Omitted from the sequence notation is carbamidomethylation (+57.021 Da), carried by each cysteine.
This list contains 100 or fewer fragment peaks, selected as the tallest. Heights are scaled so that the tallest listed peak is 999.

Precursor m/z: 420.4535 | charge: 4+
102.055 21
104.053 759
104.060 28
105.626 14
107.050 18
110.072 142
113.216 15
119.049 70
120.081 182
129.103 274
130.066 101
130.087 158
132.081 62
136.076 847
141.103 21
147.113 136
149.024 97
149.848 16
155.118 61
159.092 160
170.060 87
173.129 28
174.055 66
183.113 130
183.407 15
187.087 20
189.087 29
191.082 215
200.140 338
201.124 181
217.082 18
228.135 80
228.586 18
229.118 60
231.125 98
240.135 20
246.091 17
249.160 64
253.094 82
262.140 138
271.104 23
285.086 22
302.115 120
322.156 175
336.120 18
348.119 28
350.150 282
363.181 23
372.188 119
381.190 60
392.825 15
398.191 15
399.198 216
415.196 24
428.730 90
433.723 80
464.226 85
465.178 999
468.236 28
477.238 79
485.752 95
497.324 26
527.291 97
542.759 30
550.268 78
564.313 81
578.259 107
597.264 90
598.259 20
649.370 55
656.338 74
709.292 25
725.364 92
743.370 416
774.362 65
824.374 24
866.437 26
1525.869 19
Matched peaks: 147.113 [y1 +K] | 262.140 [y2 +D] | 399.198 [y3 +H] | 527.291 [y4 +K] | 656.338 [y5 +E] | 743.370 [y6 +S] | 372.188 [y6 2+] | 428.730 [y7 2+ +L] | 485.752 [y8 2+ +N] | 350.150 [b2 +YW] | 465.178 [b3 +D] | 578.259 [b4 +L] | 129.103 [y1-H2O] | 130.087 [y1-NH3] | 381.190 [y3-H2O] | 725.364 [y6-H2O] | 363.181 [y6-H2O 2+] | 477.238 [y8-NH3 2+] | 542.759 [y9-NH3 2+] | 322.156 [a2] | 550.268 [a4] | 173.129 [int LS-CO] | 183.113 [int LS-H2O] | 189.087 [int SE-CO] | 200.140 [int NL-CO] | 201.124 [int LS] | 217.082 [int SE] | 228.135 [int NL] | 229.118 [int DL] | 246.091 [int MN] | 253.094 [int HD] | 302.115 [int WD] | 415.196 [int WDL] | 102.055 [immonium E] | 104.053 [immonium M] | 110.072 [immonium H] | 136.076 [immonium Y] | 159.092 [immonium W]
Likeliest peptide: YWDLMNLSEKHDK
Confidence in the match: 99%
Modifications: none
Chemical formula: C75H111N19O23S
Calculated mass: 1677.7821 Da
Explained intensity: 77%
Neutral mass: 1677.785 Da
Order not shown by the fragments: Y1-W2

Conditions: The analysed material came from Homo sapiens. Recorded for this sample: strain: MCF7; material: cell line. Protein cleavage by trypsin. Note that fragmentation was by HCD.